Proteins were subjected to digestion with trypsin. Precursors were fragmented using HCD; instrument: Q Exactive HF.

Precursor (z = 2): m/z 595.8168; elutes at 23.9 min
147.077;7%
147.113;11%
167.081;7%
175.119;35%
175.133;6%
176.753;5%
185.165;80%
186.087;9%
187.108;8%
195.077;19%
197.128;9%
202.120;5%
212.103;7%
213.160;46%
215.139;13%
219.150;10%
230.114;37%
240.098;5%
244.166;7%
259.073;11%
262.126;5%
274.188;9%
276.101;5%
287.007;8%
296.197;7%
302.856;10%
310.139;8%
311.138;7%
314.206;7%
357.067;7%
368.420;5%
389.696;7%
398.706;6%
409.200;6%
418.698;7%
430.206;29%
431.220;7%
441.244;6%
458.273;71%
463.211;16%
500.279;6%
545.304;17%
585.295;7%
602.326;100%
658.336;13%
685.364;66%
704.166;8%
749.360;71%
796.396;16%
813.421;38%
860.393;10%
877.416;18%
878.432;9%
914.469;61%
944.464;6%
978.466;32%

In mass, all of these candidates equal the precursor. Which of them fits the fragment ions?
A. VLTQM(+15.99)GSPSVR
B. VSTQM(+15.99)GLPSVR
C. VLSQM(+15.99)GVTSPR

Option A. Matches (b and y ions) = 10 for A, 4 for B and 3 for C.

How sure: 99%
Fragment assignments: 175.119 y1 | 185.165 a2 | 187.108 int. SV | 197.128 int. LT-H2O | 202.120 int. TQ-CO | 212.103 int. TQ-H2O | 213.160 b2 | 215.139 int. LT | 230.114 int. TQ | 274.188 y2 | 276.101 int. QM(+15.99) | 296.197 b3-H2O | 314.206 b3 | 430.206 y8-H2O^2 | 441.244 y4-NH3 | 458.273 y4 | 545.304 y5 | 585.295 y6-NH3 | 602.326 y6 | 685.364 y7-CH4SO | 749.360 y7 | 813.421 y8-CH4SO | 860.393 y8-NH3 | 877.416 y8 | 914.469 y9-CH4SO | 978.466 y9